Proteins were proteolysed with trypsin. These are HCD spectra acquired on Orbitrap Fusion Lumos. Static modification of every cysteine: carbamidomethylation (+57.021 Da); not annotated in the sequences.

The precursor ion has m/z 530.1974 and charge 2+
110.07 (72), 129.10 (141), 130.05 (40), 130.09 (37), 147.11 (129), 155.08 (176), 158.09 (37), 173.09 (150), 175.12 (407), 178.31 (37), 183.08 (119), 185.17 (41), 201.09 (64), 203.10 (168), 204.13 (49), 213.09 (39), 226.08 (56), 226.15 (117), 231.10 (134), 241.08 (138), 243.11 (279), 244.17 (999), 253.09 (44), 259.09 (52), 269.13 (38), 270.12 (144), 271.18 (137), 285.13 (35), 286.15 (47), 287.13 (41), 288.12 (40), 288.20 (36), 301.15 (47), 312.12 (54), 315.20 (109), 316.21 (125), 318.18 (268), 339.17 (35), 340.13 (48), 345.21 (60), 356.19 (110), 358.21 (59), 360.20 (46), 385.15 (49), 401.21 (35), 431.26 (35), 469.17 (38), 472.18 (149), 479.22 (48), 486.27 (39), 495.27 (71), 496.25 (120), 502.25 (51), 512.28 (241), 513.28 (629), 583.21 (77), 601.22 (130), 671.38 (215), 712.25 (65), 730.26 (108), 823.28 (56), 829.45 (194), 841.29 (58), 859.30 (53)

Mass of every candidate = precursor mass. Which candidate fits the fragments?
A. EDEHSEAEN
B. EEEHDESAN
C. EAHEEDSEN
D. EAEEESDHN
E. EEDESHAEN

D; EAEEESDHN.

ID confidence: confident
Matched peaks: Imm-H at 110.07 | a2 at 173.09 | b2-H2O at 183.08 | b2 at 201.09 | y2-NH3 at 253.09 | y2 at 270.12 | b3-H2O at 312.12 | y3 at 385.15 | y4 at 472.18 | y5-H2O at 583.21 | y5 at 601.22 | y6-H2O at 712.25 | y6 at 730.26 | y7-H2O at 841.29 | y7 at 859.30